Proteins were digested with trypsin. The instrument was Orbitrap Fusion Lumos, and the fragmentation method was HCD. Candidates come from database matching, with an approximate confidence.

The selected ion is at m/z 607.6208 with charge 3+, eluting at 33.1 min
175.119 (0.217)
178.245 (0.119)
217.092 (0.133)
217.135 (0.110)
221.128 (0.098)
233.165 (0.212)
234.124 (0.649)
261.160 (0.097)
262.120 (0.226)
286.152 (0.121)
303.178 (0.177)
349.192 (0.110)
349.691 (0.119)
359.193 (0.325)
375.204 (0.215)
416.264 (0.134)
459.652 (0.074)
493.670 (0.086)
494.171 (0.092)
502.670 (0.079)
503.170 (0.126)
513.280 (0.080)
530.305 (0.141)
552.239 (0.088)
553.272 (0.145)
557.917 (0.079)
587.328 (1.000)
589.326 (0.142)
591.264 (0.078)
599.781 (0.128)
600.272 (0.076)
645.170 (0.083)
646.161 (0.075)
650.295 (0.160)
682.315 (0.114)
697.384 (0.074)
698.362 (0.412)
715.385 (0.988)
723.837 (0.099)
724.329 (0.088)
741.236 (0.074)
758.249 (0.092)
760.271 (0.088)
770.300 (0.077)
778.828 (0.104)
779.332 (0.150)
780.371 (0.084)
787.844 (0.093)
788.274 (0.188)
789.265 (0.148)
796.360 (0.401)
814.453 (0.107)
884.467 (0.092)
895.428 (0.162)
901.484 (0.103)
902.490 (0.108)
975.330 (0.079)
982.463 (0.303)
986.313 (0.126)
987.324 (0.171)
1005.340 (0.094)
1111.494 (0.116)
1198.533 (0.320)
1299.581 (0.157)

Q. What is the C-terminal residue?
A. Lysine (K)

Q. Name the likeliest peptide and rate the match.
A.
1. NFLFTSESVNEGHPDK 99%

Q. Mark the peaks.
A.
234.12	a2
262.12	b2
359.19	y3
375.20	b3
553.27	y5
591.26	y11-NH3^2+
599.78	y11^2+
650.30	y12^2+
682.32	y6
723.84	y13^2+
779.33	y7-NH3
780.37	b14^2+
796.36	y7
895.43	y8
982.46	y9
1111.49	y10
1198.53	y11
1299.58	y12

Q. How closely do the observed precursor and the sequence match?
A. Calc. m/z 607.6198, error +1.6 ppm.

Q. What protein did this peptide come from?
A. Uncharacterized protein (I4F81_006331, A0ACC3C0V2, Pyropia yezoensis), residues 9 to 24; number of other genes with the same peptide: 1.

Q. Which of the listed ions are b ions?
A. b2, b3 and b14.

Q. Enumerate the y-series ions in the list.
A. y3, y5, y6, y7, y8, y9, y10, y11, y12 and y13.